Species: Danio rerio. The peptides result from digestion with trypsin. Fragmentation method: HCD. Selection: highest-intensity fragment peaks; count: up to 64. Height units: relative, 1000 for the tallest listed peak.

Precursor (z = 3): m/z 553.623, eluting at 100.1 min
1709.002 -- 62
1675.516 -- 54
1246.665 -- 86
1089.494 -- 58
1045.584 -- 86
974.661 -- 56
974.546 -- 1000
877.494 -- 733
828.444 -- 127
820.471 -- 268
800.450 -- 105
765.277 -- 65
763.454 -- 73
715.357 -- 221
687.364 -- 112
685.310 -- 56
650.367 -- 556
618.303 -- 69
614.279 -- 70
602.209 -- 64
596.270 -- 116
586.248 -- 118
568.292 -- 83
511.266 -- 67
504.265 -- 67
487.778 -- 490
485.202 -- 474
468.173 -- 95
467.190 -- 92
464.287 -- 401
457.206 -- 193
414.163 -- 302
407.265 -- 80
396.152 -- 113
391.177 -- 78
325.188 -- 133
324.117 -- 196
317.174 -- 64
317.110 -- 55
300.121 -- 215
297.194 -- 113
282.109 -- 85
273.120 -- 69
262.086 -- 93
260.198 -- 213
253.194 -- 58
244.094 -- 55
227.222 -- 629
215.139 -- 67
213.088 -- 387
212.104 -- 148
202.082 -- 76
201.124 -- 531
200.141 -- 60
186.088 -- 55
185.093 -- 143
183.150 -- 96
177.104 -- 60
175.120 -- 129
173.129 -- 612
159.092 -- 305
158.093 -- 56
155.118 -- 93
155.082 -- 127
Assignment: VTPDSNAPGGLWGFIK [0.99]
PTMs: none
Calculated mass: 1657.8464 Da
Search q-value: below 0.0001
From protein: Protein PRRC1 (prrc1, Q5XJA3)
Location: 193-208
Species: Danio rerio
Precursor neutral mass: 1657.847 Da
Residues whose order the peaks leave open: V1-T2, P3-D4, S5-N6, I15-K16
Ions assigned: 260.20 is y2; 407.27 is y3; 464.29 is y4; 650.37 is y5; 763.45 is y6; 820.47 is y7; 877.49 is y8; 974.55 is y9; 487.78 is y9 2+; 1045.58 is y10; 1246.67 is y12; 201.12 is b2; 614.28 is b6; 685.31 is b7; 317.17 is y5-NH3 2+; 596.27 is b6-H2O; 173.13 is a2; 155.08 is internal PG; 158.09 is internal NA-CO; 185.09 is internal PD-CO; 186.09 is internal NA; 202.08 is internal SN; 212.10 is internal PGG; 213.09 is internal PD; 273.12 is internal SNA; 282.11 is internal PDS-H2O; 300.12 is internal PDS; 317.11 is internal DSN; 325.19 is internal PGGL; 391.18 is internal WGF; 414.16 is internal PDSN; 485.20 is internal PDSNA; 504.27 is internal LWGF; 511.27 is internal PGGLW; 568.29 is internal PGGLWG; 159.09 is imm(W)